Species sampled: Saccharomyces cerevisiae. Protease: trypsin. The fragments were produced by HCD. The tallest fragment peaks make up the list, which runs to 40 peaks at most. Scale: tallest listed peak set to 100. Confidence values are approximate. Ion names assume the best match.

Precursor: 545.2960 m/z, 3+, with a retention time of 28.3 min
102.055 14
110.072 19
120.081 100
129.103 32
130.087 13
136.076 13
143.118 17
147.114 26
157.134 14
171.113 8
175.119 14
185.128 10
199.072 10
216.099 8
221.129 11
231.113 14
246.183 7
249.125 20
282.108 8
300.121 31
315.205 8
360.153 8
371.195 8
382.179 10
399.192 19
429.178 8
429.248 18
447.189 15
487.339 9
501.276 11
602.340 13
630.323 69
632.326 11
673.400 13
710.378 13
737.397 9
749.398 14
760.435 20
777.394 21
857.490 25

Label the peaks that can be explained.
ion	m/z
y1 +K	147.114
y4 +ALR	487.339
y6 +AD	673.400
y7 +S	760.435
y8 +P	857.490
y8++	429.248
b5	501.276
b6 +E	630.323
b7 +F	777.394
y1-H2O	129.103
y1-NH3	130.087
a7	749.398
int. IG-CO	143.118
int. AL-CO	157.134
int. IG	171.113
int. AL	185.128
int. ADAL	371.195
E immonium	102.055
F immonium	120.081

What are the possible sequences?
1) RSSIGEFPSADALRK: 99%

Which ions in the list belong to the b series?
b5, b6 and b7.

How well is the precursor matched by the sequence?
+4.8 ppm, based on a calculated m/z of 545.2934.